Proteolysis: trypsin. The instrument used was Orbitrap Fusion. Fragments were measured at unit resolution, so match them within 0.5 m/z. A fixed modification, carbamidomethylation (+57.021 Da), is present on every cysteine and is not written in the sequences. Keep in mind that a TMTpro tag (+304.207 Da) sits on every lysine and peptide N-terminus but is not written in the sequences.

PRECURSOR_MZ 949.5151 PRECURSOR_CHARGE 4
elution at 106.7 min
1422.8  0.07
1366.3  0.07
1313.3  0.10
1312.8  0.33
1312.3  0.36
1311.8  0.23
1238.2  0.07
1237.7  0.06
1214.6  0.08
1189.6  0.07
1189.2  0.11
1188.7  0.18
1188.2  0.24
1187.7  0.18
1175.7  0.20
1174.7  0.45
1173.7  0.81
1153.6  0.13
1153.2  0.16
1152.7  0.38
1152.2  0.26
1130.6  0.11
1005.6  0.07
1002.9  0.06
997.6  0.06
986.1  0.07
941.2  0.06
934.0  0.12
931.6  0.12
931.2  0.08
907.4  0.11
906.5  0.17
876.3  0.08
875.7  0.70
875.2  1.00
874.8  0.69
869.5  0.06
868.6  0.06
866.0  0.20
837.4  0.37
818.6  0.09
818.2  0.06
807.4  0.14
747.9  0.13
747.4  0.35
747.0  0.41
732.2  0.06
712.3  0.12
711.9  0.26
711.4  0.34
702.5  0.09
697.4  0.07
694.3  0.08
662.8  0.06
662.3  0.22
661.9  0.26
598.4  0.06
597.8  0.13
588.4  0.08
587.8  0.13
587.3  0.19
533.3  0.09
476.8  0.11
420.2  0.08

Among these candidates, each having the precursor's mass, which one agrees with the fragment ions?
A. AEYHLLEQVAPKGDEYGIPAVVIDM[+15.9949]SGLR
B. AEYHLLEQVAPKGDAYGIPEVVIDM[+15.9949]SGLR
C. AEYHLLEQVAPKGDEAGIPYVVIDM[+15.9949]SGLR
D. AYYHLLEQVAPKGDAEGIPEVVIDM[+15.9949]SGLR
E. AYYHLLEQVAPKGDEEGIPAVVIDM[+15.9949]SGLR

E; AYYHLLEQVAPKGDEEGIPAVVIDM[+15.9949]SGLR. Matched b and y fragment ions: 15 for A, 9 for B, 10 for C, 18 for D and 23 for E.

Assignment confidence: near certain, 99%
Interpreted peaks: 420.2 [b4 2+] | 476.8 [b5 2+] | 533.3 [b6 2+] | 587.3 [y11 2+] | 597.8 [b7 2+] | 661.9 [b8 2+] | 694.3 [y6] | 702.5 [b3] | 711.4 [b9 2+] | 732.2 [b14 3+] | 747.0 [b10 2+] | 807.4 [y7] | 837.4 [b17 3+] | 875.2 [b18 3+] | 906.5 [y8] | 907.4 [y8 13C] | 1005.6 [y9] | 1152.2 [y19 2+] | 1173.7 [y11] | 1174.7 [y11 13C] | 1187.7 [y20 2+] | 1311.8 [b18 2+]